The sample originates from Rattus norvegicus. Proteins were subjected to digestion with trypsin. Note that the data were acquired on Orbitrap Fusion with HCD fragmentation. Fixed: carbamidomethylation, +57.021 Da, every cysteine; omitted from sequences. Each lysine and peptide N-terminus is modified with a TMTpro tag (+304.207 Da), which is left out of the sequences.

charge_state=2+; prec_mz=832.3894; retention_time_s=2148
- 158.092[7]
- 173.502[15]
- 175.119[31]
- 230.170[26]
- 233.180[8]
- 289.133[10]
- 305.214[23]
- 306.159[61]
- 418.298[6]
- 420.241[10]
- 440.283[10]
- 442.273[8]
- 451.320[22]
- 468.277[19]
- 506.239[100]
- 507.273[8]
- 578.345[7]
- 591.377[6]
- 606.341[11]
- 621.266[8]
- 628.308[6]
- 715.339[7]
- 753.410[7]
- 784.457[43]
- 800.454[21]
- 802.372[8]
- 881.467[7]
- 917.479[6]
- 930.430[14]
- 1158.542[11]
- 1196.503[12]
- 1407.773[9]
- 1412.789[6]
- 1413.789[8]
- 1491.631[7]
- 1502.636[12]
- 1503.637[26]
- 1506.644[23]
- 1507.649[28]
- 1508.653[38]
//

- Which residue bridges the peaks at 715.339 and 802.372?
  Subtraction gives 87.033, which matches the residue mass of serine (S) (87.032).

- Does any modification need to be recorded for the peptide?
  No, there is none to report.

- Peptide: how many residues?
  11 amino acid residues.

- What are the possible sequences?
  YCSSQIDAEMR
Estimated probability: 99%

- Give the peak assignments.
  158.09  y1-NH3+
175.12  y1+
289.13  y2-NH3+
305.21  whole tag
306.16  y2+
440.28  a1+
468.28  b1+
506.24  y4+
621.27  y5+
628.31  b2+
715.34  b3+
802.37  b4+
930.43  b5+
1158.54  b7+
1196.50  y10+

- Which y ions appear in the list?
  y1, y2, y4, y5 and y10.